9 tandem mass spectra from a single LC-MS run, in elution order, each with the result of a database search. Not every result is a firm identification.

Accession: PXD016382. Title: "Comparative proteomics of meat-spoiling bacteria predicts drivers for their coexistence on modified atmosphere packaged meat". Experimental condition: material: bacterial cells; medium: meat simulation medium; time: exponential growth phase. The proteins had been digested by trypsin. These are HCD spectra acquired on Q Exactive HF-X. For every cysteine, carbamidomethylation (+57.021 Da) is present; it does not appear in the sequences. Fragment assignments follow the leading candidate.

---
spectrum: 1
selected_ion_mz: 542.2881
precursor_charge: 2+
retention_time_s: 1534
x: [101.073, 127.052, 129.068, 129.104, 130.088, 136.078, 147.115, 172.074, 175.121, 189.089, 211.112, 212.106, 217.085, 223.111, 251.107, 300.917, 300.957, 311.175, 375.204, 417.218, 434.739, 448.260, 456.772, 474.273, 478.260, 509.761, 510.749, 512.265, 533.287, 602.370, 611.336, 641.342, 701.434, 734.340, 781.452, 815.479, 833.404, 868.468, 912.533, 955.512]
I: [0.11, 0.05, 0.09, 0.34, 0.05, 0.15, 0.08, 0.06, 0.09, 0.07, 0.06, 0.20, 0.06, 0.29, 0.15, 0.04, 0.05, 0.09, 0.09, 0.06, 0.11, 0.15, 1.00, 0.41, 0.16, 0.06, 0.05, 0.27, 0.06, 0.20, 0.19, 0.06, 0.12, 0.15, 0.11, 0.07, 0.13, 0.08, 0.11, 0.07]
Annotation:
512.265,y4
611.336,y5
478.260,y9²⁺
434.739,y8²⁺
781.452,y7
101.073,a2
129.068,b2
175.121,y1
375.204,y3
868.468,y8
955.512,y9
533.287,precursor-H2O²⁺
Best hit: GASSGLVHAER, probability 99%
Molecular formula: C44H74N16O16; Calculated monoisotopic mass: 1082.5469 Da; Order taken from the database: G1-A2, G5-L6, A9-E10

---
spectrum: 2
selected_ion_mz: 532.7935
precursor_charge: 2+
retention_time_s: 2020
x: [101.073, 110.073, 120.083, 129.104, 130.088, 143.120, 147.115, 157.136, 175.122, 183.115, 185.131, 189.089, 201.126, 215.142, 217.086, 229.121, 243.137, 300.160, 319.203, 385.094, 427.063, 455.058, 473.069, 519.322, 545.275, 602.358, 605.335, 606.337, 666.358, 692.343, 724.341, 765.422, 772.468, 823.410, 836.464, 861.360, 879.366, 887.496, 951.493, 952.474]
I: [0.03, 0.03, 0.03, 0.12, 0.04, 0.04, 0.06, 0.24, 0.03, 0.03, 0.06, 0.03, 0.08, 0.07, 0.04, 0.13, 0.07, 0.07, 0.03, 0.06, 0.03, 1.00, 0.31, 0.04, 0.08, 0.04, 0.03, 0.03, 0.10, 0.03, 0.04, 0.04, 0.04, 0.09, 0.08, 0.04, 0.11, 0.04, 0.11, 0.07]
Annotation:
229.121,b2
129.104,y1-H2O
951.493,y9
666.358,y6
836.464,y8
201.126,a2
300.160,b3
147.115,y1
887.496,y9-CH4SO
602.358,y6-CH4SO
765.422,y7
130.088,y1-NH3
772.468,y8-CH4SO
519.322,y5
319.203,y3
Best hit: IDAVM[+15.9949]TVATK, probability 99%
Molecular formula: C45H81N11O16S; Calculated monoisotopic mass: 1063.5583 Da; Order taken from the database: T6-V7, A8-T9

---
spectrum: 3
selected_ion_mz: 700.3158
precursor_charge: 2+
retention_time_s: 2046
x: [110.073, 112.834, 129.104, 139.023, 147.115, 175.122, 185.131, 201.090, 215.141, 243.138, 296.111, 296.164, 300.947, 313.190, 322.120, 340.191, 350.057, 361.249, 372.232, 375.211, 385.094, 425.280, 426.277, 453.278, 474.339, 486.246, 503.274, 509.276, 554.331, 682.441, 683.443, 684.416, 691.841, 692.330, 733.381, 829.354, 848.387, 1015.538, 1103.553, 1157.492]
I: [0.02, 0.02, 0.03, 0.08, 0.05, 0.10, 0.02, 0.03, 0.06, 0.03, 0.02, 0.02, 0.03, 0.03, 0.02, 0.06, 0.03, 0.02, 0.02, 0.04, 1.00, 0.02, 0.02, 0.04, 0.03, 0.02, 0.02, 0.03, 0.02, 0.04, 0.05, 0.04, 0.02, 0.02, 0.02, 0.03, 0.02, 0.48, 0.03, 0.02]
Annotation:
215.141,a2
147.115,y1
829.354,y6
129.104,y1-H2O
243.138,b2
1157.492,y9
296.164,b3-H2O
848.387,b7
Best hit: ELAEQYNM[+15.9949]EEK, probability 90%
Molecular formula: C58H90N14O24S; Calculated monoisotopic mass: 1398.5973 Da; Order taken from the database: E1-L2, A3-Q5, Y6-N7, M8-E10

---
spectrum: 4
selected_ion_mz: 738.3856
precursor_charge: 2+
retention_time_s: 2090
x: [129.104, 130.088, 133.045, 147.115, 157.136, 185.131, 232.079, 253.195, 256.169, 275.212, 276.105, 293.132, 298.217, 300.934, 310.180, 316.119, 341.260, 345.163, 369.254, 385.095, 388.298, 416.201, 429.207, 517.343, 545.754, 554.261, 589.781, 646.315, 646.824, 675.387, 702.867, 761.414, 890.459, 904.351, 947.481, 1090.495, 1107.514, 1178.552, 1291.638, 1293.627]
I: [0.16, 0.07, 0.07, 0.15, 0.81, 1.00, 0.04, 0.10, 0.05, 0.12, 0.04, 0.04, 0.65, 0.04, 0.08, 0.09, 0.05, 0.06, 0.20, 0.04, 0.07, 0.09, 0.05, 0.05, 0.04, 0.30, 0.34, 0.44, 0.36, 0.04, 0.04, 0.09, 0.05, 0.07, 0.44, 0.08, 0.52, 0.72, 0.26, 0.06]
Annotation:
185.131,b2
157.136,a2
1178.552,y10
298.217,b3
1107.514,y9
947.481,y8
589.781,y10²⁺
554.261,y9²⁺
1291.638,y11
369.254,b4
129.104,y1-H2O
147.115,y1
275.212,y2
761.414,y6
1090.495,y9-NH3
388.298,y3
133.045,C(cam) immonium
130.088,y1-NH3
345.163,internal IAC
890.459,y7
517.343,y4
341.260,a4
232.079,internal AC
702.867,y12²⁺
Best hit: AIIACGEDEELKK, probability 99%
Molecular formula: C62H106N16O23S; Calculated monoisotopic mass: 1474.7337 Da; Order taken from the database: D8-E9

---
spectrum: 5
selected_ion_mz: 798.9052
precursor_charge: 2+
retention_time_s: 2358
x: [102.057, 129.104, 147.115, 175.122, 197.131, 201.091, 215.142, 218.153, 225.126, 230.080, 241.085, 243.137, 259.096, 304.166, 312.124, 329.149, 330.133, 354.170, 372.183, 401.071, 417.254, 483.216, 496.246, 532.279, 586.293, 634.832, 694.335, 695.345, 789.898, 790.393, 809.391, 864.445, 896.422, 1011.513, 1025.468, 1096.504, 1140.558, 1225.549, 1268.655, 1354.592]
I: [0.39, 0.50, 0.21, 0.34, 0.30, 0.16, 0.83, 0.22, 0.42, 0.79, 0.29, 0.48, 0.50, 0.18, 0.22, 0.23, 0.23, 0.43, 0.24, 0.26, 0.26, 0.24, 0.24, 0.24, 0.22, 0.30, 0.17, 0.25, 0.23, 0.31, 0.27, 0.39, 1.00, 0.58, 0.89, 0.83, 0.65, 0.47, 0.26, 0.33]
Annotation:
230.080,b2
1140.558,y9
1011.513,y8
864.445,y7
102.057,E immonium
175.122,y1
790.393,precursor-NH3²⁺
634.832,y10²⁺
1268.655,y10
329.149,b3
789.898,precursor-H2O²⁺
312.124,b3-NH3
586.293,b5
694.335,y5
Best hit: DNVKEFGLYNQNR, probability 99%
Molecular formula: C69H105N21O23; Calculated monoisotopic mass: 1595.7692 Da; Order taken from the database: D1-N2, G7-L8, Y9-N12

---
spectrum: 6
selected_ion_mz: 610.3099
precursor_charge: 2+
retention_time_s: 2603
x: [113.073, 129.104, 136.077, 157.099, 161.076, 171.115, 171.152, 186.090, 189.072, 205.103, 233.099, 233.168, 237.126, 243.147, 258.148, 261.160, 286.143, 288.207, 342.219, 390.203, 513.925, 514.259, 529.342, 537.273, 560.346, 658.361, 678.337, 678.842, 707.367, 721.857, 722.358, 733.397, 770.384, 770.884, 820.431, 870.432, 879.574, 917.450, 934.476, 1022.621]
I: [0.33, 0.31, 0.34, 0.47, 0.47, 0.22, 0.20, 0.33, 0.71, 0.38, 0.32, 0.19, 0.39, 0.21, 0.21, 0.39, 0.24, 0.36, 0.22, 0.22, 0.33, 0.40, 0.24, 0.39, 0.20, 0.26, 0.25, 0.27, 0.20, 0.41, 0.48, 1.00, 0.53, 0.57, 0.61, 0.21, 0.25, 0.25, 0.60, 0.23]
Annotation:
733.397,y7
820.431,y8
934.476,y9
537.273,y5
261.160,y3
129.104,y1-H2O
917.450,y9-NH3
286.143,b3
390.203,y4
258.148,a3
243.147,y3-H2O
Best hit: DGLNSPVFEGGK, probability 99%
Molecular formula: C53H82N14O19; Calculated monoisotopic mass: 1218.5881 Da; Order taken from the database: D1-L3, P6-V7, G10-K12

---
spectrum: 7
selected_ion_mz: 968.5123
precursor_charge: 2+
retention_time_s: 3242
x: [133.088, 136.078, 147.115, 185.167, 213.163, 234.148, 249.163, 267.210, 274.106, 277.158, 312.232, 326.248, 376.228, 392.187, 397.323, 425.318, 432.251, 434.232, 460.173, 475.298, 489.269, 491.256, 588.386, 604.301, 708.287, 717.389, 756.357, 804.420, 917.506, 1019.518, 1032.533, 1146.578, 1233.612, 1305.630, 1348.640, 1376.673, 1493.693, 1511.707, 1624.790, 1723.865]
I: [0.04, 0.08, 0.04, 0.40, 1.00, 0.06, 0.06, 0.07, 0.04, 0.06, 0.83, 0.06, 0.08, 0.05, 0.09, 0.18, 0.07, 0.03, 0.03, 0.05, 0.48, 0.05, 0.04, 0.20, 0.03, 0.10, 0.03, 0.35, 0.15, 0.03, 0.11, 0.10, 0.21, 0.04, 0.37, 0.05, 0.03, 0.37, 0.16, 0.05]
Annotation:
213.163,b2
312.232,b3
489.269,y5
185.167,a2
1511.707,y14
1348.640,y13
804.420,y8
1233.612,y12
604.301,y6
425.318,b4
1624.790,y15
917.506,y9
1032.533,y10
717.389,y7
1146.578,y11
397.323,a4
136.078,Y immonium
376.228,internal VLY
432.251,y4
277.158,internal LY
249.163,internal LY-CO
234.148,y2
475.298,internal VVLY
1723.865,y16
491.256,internal VLYD
392.187,internal LYD
588.386,b5
147.115,y1
756.357,y14²⁺
1493.693,y14-H2O
1019.518,b9
Best hit: LVVLYDSNDISLDGPTSK, probability 99%
Molecular formula: C85H138N20O31; Calculated monoisotopic mass: 1934.9837 Da; Order taken from the database: L1-V2, P15-T16

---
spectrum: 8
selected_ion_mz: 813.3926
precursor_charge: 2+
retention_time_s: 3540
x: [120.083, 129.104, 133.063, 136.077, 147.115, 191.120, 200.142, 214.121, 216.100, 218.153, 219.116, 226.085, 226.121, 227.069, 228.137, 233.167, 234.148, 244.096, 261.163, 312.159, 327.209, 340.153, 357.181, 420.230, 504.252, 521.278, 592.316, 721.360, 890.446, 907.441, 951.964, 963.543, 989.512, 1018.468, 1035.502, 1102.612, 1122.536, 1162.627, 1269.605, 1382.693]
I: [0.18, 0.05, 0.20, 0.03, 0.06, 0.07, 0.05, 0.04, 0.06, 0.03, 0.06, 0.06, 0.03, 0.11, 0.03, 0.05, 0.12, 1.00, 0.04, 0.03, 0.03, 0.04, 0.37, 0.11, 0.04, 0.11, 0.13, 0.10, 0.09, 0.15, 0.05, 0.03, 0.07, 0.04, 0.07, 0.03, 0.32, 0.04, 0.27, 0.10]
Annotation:
244.096,b2
357.181,b3
1122.536,y9
1269.605,y10
120.083,F immonium
907.441,y7
592.316,y5
234.148,y2
227.069,b2-NH3
521.278,y4
420.230,y3
721.360,y6
1382.693,y11
1035.502,y8
147.115,y1
226.085,b2-H2O
216.100,a2
129.104,y1-H2O
233.167,internal LF-CO
1018.468,y8-NH3
340.153,b3-NH3
261.163,internal LF
504.252,b4
Best hit: DQLFSQWEATWSK, probability 99%
Molecular formula: C75H104N18O23; Calculated monoisotopic mass: 1624.7522 Da; Order taken from the database: D1-Q2

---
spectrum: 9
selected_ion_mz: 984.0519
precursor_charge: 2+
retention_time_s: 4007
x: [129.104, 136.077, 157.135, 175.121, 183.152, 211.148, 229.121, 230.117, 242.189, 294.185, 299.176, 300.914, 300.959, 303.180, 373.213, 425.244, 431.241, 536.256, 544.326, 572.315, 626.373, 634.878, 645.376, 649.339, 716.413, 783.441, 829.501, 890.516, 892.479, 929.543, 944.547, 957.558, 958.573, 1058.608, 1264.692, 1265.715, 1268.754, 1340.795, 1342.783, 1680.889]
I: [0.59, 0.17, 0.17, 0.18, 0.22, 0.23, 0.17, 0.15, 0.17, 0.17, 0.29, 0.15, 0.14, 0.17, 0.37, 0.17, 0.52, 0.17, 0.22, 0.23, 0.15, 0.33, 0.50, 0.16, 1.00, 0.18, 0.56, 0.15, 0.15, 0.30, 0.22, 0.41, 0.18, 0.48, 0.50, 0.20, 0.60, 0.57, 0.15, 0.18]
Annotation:
1264.692,y11
373.213,y3
572.315,b5-H2O
229.121,b2
425.244,b4-H2O
Best hit: DLLTFLPHSLLNVMPEK, probability 60%